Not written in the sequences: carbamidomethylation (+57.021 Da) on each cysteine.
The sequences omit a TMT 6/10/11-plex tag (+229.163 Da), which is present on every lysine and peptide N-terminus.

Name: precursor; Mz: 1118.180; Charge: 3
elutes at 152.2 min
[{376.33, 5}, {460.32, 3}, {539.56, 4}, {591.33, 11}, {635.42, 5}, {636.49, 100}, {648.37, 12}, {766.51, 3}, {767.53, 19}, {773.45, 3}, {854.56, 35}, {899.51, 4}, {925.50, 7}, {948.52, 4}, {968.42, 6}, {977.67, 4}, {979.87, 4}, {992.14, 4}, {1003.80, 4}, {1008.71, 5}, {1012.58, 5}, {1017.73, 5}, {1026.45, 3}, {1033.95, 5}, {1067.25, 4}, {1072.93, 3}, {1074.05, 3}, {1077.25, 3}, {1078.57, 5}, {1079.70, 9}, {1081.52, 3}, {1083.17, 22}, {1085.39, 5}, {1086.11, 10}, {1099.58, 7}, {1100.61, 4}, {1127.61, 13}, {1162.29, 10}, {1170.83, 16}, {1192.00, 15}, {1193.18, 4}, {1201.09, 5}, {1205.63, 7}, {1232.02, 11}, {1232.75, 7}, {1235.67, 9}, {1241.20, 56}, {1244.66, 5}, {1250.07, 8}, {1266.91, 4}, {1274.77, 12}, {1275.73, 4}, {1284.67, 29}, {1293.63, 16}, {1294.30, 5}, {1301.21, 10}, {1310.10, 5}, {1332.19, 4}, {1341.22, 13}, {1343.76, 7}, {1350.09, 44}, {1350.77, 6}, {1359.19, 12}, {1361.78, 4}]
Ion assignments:
mz,ion
376.33,y1 +K
539.56,y2 +Y
636.49,y3 +P
767.53,y4 +M
854.56,y5 +S
925.50,y6 +A
1012.58,y7 +S
1099.58,y8 +S
1170.83,y9 +A
460.32,b2 +TE
591.33,b3 +M
648.37,b4 +G
1274.77,b10
1361.78,b11 +S
948.52,b16 2+
992.14,b17 2+ +S
1127.61,b20 2+ +SIA
1293.63,b24 2+
1008.71,b8-H3PO4
1343.76,b11-H2O
899.51,b16-H3PO4 2+
1083.17,b19-H2O 2+
1162.29,b21-H2O 2+
1205.63,b22-H2O 2+
1201.09,b23-H3PO4 2+
1241.20,b23-H2O 2+
1244.66,b24-H3PO4 2+
1284.67,b24-H2O 2+
1310.10,b25-H3PO4 2+
1350.09,b25-H2O 2+
1100.61,y8 iso1
1275.73,b10 iso1
Call: TEMGPPPS(ph)PASTCSDASSIASSASMPYK
Estimated probability: 40%
Other contenders: TEMGPPPSPAS(ph)TCSDASSIASSASMPYK, probability 20%; TEMGPPPSPASTCS(ph)DASSIASSASMPYK, probability 15%; TEMGPPPSPAST(ph)CSDASSIASSASMPYK, probability 5%
From protein: E3 ubiquitin-protein ligase UBR5 (UBR5, O95071) | Location: 605-632 | Measured neutral mass: 3351.518 Da

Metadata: The origin of the sample is Homo sapiens. Sample conditions: run type: fraction series; strain: Jurkat; material: cells; health: T-cell acute lymphoblastic leukemia cell line; time: 4 hours; tmt channels: vehicle (DMSO) x3, ALV1 1 µM, ALV2 1 µM; fraction: 19. The proteins were cleaved with trypsin. Spectra from Orbitrap Fusion Lumos, fragmentation method CID. Fragment masses are of low resolution, good to about 0.5 m/z.